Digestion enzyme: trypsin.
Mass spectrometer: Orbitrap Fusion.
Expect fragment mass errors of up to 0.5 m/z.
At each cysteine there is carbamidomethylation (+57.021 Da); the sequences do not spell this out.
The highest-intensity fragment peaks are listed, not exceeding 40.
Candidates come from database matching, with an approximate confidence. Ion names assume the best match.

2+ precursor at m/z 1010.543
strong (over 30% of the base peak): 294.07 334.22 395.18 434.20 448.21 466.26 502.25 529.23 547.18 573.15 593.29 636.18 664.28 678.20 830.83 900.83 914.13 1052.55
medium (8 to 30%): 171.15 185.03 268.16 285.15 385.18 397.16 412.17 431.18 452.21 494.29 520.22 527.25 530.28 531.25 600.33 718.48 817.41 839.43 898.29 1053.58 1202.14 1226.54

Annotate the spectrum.
y2 +M[+15.9949]K (294.07), y3 +T (395.18), y4 +V (494.29), y5 +V (593.29), y6 +A (664.28), y17++ (900.83), b3 +YGL (334.22), b4 +N (448.21), b5 +V (547.18), b4-NH3 (431.18), b5-H2O (529.23)

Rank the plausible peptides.
1. YGLNVLASDLNPVAVVTM[+15.9949]K 99%

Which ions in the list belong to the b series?
b3, b4 and b5.

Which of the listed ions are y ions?
y2, y3, y4, y5, y6 and y17.

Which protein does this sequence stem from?
DUF1156 domain-containing protein (Tery_3117, Q10ZS4), residues 136 to 154 (shared; other genes: 1).